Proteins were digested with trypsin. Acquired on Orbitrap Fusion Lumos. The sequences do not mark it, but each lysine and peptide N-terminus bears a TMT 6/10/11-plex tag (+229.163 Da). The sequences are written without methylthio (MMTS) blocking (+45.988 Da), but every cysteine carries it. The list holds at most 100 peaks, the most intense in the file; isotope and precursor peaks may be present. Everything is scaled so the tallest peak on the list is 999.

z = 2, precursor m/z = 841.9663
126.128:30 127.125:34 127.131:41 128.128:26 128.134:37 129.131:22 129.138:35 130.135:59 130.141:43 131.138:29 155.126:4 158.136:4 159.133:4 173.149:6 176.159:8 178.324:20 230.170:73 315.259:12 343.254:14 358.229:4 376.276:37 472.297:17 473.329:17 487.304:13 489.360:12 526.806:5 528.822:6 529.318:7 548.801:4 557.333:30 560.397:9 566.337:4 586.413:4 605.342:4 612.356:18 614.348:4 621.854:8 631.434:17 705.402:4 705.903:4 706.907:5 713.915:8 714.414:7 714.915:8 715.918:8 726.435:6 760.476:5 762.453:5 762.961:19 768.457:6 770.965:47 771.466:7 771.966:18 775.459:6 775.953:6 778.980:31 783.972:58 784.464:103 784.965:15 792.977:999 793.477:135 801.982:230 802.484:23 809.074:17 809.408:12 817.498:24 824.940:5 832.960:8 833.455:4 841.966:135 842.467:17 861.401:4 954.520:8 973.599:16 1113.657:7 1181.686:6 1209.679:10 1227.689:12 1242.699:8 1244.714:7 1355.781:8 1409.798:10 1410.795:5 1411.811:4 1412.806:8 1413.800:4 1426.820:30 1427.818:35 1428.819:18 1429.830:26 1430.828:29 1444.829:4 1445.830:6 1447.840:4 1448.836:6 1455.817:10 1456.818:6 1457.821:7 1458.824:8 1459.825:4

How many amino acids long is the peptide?
11 residues.

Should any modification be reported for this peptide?
Yes. Modification list: phosphorylation on T4.

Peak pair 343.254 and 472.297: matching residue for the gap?
The distance between the peaks is 129.043, which fits the residue mass of glutamate (E), 129.043.

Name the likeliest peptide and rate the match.
IEGT[Phospho]RGEAALK [very strong, 99%]

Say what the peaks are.
376.28 = y1, 489.36 = y2, 560.40 = y3, 631.43 = y4, 760.48 = y5, 817.50 = y6, 973.60 = y7, 487.30 = y7++, 343.25 = b1, 472.30 = b2, 529.32 = b3, 528.82 = y8-H3PO4++, 1113.66 = y9-H3PO4, 557.33 = y9-H3PO4++, 1242.70 = y10-H3PO4, 621.85 = y10-H3PO4++, 612.36 = b4-H3PO4, 768.46 = b5-H3PO4, 954.52 = b7-H3PO4, 548.80 = b9-H3PO4++, 1209.68 = b10-H3PO4, 605.34 = b10-H3PO4++, 315.26 = a1, 792.98 = precursor-H3PO4++, 832.96 = precursor-H2O++, 841.97 = precursor++, 230.17 = cleaved tag, 126.13 = tag reporter, 127.13 = tag reporter, 127.13 = tag reporter, 128.13 = tag reporter, 128.13 = tag reporter, 129.13 = tag reporter, 129.14 = tag reporter, 130.14 = tag reporter, 130.14 = tag reporter, 131.14 = tag reporter, 793.48 = precursor-H3PO4++ isotope, 833.46 = precursor-H2O++ isotope, 842.47 = precursor++ isotope